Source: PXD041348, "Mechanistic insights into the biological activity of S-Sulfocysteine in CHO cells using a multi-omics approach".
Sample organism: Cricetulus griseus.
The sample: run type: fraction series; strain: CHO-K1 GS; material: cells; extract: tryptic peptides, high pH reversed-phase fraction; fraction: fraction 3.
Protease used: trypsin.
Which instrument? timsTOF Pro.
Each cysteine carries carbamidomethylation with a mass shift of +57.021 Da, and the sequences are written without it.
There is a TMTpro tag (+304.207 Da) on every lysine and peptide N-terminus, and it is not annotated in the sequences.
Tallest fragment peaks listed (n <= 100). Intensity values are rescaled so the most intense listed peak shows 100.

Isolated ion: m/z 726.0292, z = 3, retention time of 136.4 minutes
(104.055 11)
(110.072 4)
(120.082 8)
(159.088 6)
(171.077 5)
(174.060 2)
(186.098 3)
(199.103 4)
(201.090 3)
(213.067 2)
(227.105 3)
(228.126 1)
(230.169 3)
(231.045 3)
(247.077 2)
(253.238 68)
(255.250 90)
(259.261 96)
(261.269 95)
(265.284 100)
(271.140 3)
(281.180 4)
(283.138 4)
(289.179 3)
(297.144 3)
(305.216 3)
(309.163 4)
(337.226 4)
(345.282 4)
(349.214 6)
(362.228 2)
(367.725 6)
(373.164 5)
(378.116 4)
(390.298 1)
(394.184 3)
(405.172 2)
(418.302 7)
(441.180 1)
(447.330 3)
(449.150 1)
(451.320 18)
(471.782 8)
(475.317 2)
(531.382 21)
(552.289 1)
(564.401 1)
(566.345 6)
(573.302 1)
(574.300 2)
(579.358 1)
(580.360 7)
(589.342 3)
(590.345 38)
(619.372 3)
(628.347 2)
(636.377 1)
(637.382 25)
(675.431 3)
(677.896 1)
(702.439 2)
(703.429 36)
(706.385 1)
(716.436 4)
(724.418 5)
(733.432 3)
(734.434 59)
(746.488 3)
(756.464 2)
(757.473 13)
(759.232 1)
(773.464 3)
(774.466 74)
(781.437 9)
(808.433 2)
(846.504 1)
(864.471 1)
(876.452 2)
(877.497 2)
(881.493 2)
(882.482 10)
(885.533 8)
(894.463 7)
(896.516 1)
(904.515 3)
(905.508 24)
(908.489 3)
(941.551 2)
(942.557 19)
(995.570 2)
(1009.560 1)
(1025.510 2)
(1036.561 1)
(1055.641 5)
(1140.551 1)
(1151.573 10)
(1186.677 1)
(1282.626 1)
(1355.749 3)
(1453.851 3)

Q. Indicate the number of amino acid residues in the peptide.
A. It contains 14 residues.

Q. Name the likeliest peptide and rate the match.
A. GLDIAMMDMCPGEK
Posterior probability: 99%

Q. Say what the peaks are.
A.
  451.320 y(1)+
  580.360 y(2)+
  637.382 y(3)+
  734.434 y(4)+
  367.725 y(4)++
  894.463 y(5)+
  1025.510 y(6)+
  475.317 b(2)+
  590.345 b(3)+
  703.429 b(4)+
  774.466 b(5)+
  905.508 b(6)+
  1036.561 b(7)+
  1151.573 b(8)+
  1282.626 b(9)+
  619.372 y(3)-H2O+
  876.452 y(5)-H2O+
  756.464 b(5)-H2O+
  447.330 a(2)+
  675.431 a(4)+
  378.116 int(MMD)
  449.150 int(AMMD)
  104.055 imm(M)
  305.216 intact tag